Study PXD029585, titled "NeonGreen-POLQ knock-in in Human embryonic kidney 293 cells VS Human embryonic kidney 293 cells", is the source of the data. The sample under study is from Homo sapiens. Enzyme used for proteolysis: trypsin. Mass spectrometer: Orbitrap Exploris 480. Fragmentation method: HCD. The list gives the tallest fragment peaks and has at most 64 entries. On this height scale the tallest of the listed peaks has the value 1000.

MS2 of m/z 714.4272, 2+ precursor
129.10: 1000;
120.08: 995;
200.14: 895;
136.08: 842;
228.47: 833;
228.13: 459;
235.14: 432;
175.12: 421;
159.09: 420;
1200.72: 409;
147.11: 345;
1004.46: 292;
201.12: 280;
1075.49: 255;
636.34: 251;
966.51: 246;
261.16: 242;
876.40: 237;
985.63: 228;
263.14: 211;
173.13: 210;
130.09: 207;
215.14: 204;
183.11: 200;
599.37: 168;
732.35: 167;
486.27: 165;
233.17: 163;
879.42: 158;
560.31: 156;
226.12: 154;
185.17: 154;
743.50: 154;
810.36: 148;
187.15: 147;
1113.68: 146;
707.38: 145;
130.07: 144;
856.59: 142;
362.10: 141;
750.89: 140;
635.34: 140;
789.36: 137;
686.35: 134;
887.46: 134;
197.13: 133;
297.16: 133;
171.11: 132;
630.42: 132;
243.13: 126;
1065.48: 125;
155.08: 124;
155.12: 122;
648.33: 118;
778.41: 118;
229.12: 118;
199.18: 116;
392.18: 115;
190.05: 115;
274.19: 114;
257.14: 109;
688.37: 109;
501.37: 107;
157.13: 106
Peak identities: {"y_1 +K": 147.11, "y_4 +LLK": 501.37, "y_5 +E": 630.42, "y_6 +I": 743.50, "y_7 +I": 856.59, "y_8 +E": 985.63, "y_9 +Q": 1113.68, "y_10 +S": 1200.72, "b_2 +NL": 228.13, "y_1-H2O": 129.10, "y_1-NH3": 130.09, "b_3-H2O": 297.16, "a_2": 200.14}
Top hit: NLSQEIIELLKK
Estimated probability: 99%
Molecular formula: C64H114N16O20; Theoretical neutral mass: 1426.8395 Da; Explained intensity: 28%; Bond coverage: 8 of 11; From protein: Small subunit processome component 20 homolog (UTP20, O75691); Position in protein: 2691-2702; Order not fixed by the main ion series: N1-L2, L9-K11
Probably mixed in: YVELFLNSTAGASGGAYEHR (3+, m/z 714.68): y_1 175.12, b_2 263.14, y_7 789.36, y_8 876.40, y_10 1004.46, y_11 1075.49